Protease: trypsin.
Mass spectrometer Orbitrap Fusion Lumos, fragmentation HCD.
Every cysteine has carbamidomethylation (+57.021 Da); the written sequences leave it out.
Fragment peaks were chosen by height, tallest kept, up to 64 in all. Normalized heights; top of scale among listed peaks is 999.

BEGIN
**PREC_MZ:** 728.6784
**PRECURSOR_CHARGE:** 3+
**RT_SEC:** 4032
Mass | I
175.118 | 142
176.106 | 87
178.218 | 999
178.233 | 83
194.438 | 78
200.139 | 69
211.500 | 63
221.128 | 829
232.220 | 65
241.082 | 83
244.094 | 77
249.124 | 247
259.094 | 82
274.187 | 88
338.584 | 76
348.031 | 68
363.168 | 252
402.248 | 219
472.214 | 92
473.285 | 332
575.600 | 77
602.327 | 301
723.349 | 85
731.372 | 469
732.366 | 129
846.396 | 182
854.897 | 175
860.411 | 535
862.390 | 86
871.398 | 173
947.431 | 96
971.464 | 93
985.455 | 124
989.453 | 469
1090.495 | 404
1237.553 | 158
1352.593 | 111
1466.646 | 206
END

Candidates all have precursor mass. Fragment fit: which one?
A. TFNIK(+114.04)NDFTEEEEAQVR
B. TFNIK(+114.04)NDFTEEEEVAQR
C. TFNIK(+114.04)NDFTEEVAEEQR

Option: A; peptide: TFNIK(+114.04)NDFTEEEEAQVR. Tally of matched b and y ions: 15 for A, 13 for B and 11 for C.

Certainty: 99%
What each peak is: 175.118 y1; 274.187 y2; 402.248 y3; 473.285 y4; 602.327 y5; 731.372 y6; 860.411 y7; 989.453 y8; 1090.495 y9; 1237.553 y10; 1352.593 y11; 1466.646 y12; 854.897 y13++; 249.124 b2; 363.168 b3; 221.128 a2; 241.082 int. EE-H2O; 259.094 int. EE; 472.214 int. K(+114.04)ND